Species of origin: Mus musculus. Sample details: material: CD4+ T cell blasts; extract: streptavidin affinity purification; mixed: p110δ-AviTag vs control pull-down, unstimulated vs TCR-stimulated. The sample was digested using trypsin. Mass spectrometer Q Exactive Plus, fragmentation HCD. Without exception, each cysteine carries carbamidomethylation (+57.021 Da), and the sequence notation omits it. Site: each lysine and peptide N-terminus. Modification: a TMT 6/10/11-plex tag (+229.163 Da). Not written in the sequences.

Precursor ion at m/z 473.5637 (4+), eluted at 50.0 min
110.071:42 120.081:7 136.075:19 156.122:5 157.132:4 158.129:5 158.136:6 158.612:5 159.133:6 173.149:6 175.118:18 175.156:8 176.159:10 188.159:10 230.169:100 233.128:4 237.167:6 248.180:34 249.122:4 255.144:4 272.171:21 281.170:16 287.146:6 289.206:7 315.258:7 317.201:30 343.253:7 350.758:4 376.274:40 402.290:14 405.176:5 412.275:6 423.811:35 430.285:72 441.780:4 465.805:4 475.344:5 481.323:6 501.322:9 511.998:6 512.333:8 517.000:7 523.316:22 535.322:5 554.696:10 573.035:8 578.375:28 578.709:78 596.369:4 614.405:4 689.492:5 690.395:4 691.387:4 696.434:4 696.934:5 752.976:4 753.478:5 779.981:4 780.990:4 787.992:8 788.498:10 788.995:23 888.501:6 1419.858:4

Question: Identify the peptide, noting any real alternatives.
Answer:
- IKTEDIKK (prob. 0.99)

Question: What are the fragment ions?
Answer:
- cleaved tag, 230.169
- a1, 315.258
- b1, 343.253
- b2^2+, 350.758
- y1, 376.274
- y3^2+, 423.811
- b4^2+, 465.805
- y4^2+, 481.323
- y7^3+, 517.000
- b5^2+, 523.316
- y6^2+, 596.369